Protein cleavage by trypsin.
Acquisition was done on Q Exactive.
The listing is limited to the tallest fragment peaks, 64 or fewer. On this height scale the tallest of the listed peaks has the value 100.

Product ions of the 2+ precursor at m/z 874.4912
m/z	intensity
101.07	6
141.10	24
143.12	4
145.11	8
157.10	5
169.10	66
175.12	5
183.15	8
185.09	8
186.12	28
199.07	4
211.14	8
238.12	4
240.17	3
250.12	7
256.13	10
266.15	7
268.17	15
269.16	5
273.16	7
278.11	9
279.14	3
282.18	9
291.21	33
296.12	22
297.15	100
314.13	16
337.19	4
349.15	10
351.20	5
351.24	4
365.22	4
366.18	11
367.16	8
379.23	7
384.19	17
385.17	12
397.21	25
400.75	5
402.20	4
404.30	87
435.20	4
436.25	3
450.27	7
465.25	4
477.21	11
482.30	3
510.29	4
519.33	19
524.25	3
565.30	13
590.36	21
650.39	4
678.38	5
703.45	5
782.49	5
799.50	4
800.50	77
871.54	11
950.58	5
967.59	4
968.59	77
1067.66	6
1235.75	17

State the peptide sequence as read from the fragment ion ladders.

Taking the precursor at m/z 874.4912 with its charge of 2+, we get a neutral mass of 1746.968 Da.

In the y series, reading runs from the C-terminus and begins at water plus a proton (19.018):
y1 291.21: +272.19 = K(+144.10)
y2 404.30: +113.09 = L/I
y3 519.33: +115.03 = D
y4 590.36: +71.03 = A
y5 703.45: +113.09 = L/I
y6 800.50: +97.05 = P
y7 871.54: +71.04 = A
y8 968.59: +97.05 = P
y9 1067.66: +99.07 = V
y11 1235.75: +168.09 = a gap that may be A + P (this step gives no order)
From: last y ion; to: whole peptide (MH+); difference: 512.23 = an unread stretch

b ladder, read from the N-terminal end, beginning with a proton (1.007):
b? 314.13: +313.12 = an unread stretch
b? 385.17: +71.04 = A

Joining the ladders at b 385.17 and y 1235.75: 128.06 = Q

From these steps alone: [313.12]AQ[168.09]VPAPLADLK[iTRAQ4plex]. L stands for leucine or isoleucine, which have the same mass.

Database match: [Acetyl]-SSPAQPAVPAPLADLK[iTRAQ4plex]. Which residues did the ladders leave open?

- [Acetyl]-SSP: calculated 313.127, observed 313.12
- PA: calculated 168.090, observed 168.09
The whole peptide comes to 1746.964 Da, against 1746.968 measured.

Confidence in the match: high, 99%
Interpreted peaks: 297.15 [int PAQ]; 404.30 [y2]; 968.59 [y8]; 800.50 [y6]; 169.10 [int PA]; 291.21 [y1]; 397.21 [int PLAD]; 141.10 [int PA-CO]; 296.12 [b3-H2O]; 590.36 [y4]; 519.33 [y3]; 384.19 [int SPAQ]; 1235.75 [y11]; 314.13 [b3]; 268.17 [int PAV]; 565.30 [int PAPLAD]; 385.17 [b4]; 871.54 [y7]; 256.13 [int SPA]; 282.18 [int APL]; 183.15 [int PL-CO]; 185.09 [int SP]; 211.14 [int PL]; 145.11 [whole tag]; 367.16 [b4-H2O]; 450.27 [int PAPLA]; 379.23 [int PAPL]; 266.15 [int PAP]; 1067.66 [y9]; 101.07 [immonium Q]; 703.45 [y5]; 157.10 [int SP-CO]; 950.58 [y8-H2O]; 782.49 [y6-H2O]; 465.25 [int PAQPA]; 199.07 [b2-H2O]; 365.22 [int PAVP]; 238.12 [int SPA-H2O]; 510.29 [int PLADL]; 436.25 [int PAVPA]